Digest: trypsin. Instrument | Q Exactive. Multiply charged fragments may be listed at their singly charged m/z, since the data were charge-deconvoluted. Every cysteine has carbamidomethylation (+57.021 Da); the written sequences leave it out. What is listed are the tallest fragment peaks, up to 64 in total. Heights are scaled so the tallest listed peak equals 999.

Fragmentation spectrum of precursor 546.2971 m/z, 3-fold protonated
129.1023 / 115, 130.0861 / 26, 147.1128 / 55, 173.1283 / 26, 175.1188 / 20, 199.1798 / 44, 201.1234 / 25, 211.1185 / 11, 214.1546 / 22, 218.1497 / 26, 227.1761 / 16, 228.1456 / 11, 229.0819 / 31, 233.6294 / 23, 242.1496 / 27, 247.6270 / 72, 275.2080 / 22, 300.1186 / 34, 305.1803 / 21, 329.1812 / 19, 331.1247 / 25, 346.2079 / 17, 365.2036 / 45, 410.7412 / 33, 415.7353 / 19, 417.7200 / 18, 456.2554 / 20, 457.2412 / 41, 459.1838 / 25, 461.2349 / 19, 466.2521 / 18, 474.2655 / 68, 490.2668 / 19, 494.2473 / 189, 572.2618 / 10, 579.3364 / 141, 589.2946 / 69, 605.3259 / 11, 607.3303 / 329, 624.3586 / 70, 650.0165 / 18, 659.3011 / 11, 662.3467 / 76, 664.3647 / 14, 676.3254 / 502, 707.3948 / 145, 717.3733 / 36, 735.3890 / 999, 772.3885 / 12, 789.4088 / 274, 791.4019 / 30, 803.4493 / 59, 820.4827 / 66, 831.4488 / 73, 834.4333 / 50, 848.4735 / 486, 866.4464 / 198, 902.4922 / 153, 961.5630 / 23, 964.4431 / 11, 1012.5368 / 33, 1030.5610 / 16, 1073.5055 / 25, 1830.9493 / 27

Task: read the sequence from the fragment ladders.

The precursor sits at m/z 546.2971 with charge 3+, so the neutral mass is 1635.869 Da.

y ladder as read from the C-terminus, with water plus a proton (19.018) as the base:
y1 147.1128: +128.0950 = K
y2 218.1497: +71.0369 = A
y3 346.2079: +128.0582 = Q
y4 474.2655: +128.0576 = Q
y5 589.2946: +115.0291 = D
y6 676.3254: +87.0308 = S
y7 789.4088: +113.0834 = L/I
y8 902.4922: +113.0834 = L/I
y9 1030.5610: +128.0688 = Q
Delta mass, final y ion to intact peptide (MH+): 606.32 = a gap (residues unknown)

b fragments, read from the N-terminus, starting with one proton (1.007):
b2 228.1456: +227.1383 = a gap that could be A + R, or L/I + N, or Q + V
b3 365.2036: +137.0580 = H
b4 494.2473: +129.0437 = E
b5 607.3303: +113.0830 = L/I
b6 735.3890: +128.0587 = Q
b7 848.4735: +113.0845 = L/I
b8 961.5630: +113.0895 = L/I

From these steps alone: [gap 227.1383]HELQLLSDQQAK. I and L are not distinguished.

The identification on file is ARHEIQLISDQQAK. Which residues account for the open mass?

AR weighs 227.138, for the gap of 227.1383.
Whole peptide: calculated 1635.869 Da, measured 1635.869.

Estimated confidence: secure, 99%
Explained peaks: 129.10 y1-18 | 130.09 y1-17 | 147.11 y1 | 199.18 internal LI-28 | 201.12 y2-17 | 211.12 b2-17 | 214.15 internal IQ-28 | 218.15 y2 | 227.18 internal LI | 228.15 b2 | 242.15 internal IQ | 247.63 b4^2+ | 329.18 y3-17 | 331.12 internal SDQ | 346.21 y3 | 365.20 b3 | 415.74 b7-18^2+ | 456.26 y4-18 | 457.24 y4-17 | 459.18 internal SDQQ | 466.25 a4 | 474.27 y4 | 494.25 b4 | 572.26 y5-17 | 579.34 a5 | 589.29 y5 | 607.33 b5 | 659.30 y6-17 | 676.33 y6 | 707.39 a6 | 717.37 b6-18 | 735.39 b6 | 772.39 y7-17 | 789.41 y7 | 820.48 a7 | 831.45 b7-17 | 848.47 b7 | 902.49 y8 | 961.56 b8 | 1012.54 y9-18 | 1030.56 y9